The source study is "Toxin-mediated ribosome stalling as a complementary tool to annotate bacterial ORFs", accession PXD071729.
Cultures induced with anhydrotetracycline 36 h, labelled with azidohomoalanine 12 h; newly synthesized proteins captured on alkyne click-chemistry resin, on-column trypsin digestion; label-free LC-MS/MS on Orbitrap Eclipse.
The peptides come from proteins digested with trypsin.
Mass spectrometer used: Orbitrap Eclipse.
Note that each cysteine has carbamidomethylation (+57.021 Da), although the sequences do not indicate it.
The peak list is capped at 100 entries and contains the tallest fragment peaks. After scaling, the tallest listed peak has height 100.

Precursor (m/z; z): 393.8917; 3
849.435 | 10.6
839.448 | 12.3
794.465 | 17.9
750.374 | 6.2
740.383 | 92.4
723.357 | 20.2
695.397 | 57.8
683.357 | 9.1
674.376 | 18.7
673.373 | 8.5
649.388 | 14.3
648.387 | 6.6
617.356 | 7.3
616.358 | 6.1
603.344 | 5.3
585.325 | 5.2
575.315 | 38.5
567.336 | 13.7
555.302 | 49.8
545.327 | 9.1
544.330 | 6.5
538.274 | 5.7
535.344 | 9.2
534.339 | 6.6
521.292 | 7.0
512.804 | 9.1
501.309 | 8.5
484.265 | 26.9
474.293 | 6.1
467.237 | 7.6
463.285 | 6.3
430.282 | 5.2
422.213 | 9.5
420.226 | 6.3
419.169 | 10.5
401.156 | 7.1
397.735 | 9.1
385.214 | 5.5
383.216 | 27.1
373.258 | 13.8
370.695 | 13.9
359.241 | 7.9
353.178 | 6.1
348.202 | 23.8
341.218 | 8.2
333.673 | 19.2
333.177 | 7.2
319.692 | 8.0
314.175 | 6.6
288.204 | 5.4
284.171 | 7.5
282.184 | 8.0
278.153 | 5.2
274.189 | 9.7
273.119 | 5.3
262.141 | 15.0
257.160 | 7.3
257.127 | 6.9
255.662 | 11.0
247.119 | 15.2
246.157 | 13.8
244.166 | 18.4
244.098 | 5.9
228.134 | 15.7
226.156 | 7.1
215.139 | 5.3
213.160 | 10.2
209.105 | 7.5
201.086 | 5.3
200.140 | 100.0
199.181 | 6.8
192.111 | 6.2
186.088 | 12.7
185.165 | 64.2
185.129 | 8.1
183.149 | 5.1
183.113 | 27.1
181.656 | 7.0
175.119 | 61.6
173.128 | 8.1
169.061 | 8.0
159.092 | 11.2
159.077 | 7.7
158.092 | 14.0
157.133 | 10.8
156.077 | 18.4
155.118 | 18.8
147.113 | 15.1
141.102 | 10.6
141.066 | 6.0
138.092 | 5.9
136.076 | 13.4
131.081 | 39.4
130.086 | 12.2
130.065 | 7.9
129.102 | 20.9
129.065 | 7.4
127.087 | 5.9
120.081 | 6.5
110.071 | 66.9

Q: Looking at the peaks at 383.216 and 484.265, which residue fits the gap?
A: A difference of 101.049 is observed; it matches threonine (T), residue mass 101.048.

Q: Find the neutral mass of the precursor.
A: The m/z less the proton mass (1.00728), all multiplied by 3, is 1178.653 Da.

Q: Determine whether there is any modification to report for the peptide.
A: No, nothing to report.

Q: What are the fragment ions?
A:
175.119 y1+ +R
246.157 y2+ +A
383.216 y3+ +H
192.111 y3++
484.265 y4+ +T
555.302 y5+ +A
278.153 y5++
683.357 y6+ +Q
740.383 y7+ +G
370.695 y7++
839.448 y8+ +V
420.226 y8++
228.134 b2+ +NL
341.218 b3+ +L
158.092 y1-NH3+
467.237 y4-NH3+
538.274 y5-NH3+
333.177 y6-H2O++
333.673 y6-NH3++
723.357 y7-NH3+
200.140 a2+
257.127 internal GQA
110.071 imm. H

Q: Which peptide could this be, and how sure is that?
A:
1. NLLVGQATHAR: confident

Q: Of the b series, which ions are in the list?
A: b2 and b3.